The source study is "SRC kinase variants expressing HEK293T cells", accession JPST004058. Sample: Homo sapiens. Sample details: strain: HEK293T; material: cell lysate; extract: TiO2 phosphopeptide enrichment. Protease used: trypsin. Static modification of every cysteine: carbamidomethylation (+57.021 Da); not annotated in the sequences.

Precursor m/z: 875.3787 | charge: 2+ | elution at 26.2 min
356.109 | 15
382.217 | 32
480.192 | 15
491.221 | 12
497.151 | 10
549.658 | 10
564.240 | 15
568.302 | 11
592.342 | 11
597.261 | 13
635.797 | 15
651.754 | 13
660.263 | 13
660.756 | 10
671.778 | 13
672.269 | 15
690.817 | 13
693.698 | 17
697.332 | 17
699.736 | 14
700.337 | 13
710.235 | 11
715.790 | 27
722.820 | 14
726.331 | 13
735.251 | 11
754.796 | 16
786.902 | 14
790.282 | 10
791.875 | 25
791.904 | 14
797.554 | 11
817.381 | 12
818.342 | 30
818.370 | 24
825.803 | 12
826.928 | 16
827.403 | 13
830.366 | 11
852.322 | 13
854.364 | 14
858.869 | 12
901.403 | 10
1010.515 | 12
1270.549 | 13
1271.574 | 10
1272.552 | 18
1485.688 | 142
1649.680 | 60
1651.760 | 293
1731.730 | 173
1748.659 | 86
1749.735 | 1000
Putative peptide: S(+79.97)PSKPLPEVTDEY(+79.97)K (70%); S(+79.97)PSKPLPEVT(+79.97)DEYK (15%)
Positional isomers that this scan does not fully resolve.
Source protein: Lupus La protein (SSB, P05455); Position in protein: 92-105; Protein's organism: Homo sapiens
Peak identities (top candidate): 480.19 = b4 | 592.34 = b6-H3PO4 | 690.82 = y11-H2O 2+ | 735.25 = y5 | 791.88 = y13 2+ | 1270.55 = y10 | 1485.69 = y12 | 1749.74 = prec